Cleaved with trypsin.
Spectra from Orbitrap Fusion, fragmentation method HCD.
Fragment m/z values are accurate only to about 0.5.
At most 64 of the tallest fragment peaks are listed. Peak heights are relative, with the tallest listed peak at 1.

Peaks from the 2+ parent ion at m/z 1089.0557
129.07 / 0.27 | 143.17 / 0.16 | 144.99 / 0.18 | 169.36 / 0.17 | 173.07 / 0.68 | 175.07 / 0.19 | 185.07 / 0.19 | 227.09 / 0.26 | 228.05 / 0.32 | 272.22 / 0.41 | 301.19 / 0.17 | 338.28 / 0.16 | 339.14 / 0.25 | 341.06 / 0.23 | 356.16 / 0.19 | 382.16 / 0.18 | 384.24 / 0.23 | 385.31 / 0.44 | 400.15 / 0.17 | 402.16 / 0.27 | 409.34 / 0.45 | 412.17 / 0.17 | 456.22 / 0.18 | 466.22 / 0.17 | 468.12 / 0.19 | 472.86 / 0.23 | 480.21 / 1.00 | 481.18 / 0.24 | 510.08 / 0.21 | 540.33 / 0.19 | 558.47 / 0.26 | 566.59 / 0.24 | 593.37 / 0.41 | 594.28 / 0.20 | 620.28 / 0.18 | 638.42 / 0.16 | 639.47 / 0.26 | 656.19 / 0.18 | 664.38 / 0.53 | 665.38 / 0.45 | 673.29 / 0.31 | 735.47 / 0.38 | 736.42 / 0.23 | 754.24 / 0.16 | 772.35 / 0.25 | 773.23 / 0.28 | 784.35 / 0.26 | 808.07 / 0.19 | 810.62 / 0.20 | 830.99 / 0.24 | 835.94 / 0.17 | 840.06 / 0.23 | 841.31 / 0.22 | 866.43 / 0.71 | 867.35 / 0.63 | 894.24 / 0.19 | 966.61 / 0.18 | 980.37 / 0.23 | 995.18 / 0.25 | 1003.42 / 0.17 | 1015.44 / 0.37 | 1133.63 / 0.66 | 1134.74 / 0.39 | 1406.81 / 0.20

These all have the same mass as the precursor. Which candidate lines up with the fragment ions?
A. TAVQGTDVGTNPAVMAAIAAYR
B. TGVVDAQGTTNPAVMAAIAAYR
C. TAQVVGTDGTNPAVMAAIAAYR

(A)

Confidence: near certain
Fragment assignments:
ion	m/z
y1	175.07
y2	338.28
y3	409.34
y4	480.21
y5	593.37
y6	664.38
y7	735.47
y8	866.43
y11	1133.63
y16++	810.62
b2	173.07
b3	272.22
b4	400.15
b7	673.29
b8	772.35
b4-H2O	382.16
b6-H2O	540.33
a2	144.99
y4 13C	481.18
y5 13C	594.28
y7 13C	736.42
y11 13C	1134.74